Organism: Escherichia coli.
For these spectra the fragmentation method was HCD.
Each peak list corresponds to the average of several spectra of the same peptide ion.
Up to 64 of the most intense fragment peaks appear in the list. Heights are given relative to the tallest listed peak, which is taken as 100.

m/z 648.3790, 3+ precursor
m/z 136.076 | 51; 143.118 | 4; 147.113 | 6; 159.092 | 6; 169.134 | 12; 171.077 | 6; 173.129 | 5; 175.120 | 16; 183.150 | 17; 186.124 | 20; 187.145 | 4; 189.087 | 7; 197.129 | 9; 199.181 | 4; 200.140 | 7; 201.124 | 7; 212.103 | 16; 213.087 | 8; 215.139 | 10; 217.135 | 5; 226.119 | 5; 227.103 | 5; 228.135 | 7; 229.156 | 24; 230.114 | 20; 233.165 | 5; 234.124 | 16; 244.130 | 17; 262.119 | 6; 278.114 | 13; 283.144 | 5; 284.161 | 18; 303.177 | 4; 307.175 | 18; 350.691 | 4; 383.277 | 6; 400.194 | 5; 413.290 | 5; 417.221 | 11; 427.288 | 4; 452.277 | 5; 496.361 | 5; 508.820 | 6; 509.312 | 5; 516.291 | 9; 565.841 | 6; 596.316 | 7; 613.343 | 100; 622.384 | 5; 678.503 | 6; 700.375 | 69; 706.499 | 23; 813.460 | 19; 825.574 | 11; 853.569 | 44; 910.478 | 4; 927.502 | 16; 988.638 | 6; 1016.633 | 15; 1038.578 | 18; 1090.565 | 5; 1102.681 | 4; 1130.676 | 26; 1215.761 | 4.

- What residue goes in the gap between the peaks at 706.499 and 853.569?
  The separation is 147.070, consistent with phenylalanine (F) at residue mass 147.068.

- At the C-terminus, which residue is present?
  Arginine, i.e. R.

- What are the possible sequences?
  LLRLPLFYNLSPVNQR
Certainty: 99%

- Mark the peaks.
  y1 = 175.120, y2 = 303.177, y3 = 417.221, y4 = 516.291, y5 = 613.343, y5²⁺ = 307.175, y6 = 700.375, y6²⁺ = 350.691, y7 = 813.460, y8 = 927.502, y9 = 1090.565, b3 = 383.277, b4 = 496.361, b6 = 706.499, b7 = 853.569, b7²⁺ = 427.288, b8 = 1016.633, b8²⁺ = 508.820, b9 = 1130.676, b9²⁺ = 565.841, b10²⁺ = 622.384, y3-NH3 = 400.194, y5-NH3 = 596.316, y8-NH3 = 910.478, a2 = 199.181, a6 = 678.503, a7 = 825.574, a8 = 988.638, a9 = 1102.681, PV-CO internal = 169.134, LS-CO internal = 173.129, PV internal = 197.129, NL-CO internal = 200.140, LS internal = 201.124, NL internal = 228.135, YN internal = 278.114, SPV internal = 284.161, imm Y = 136.076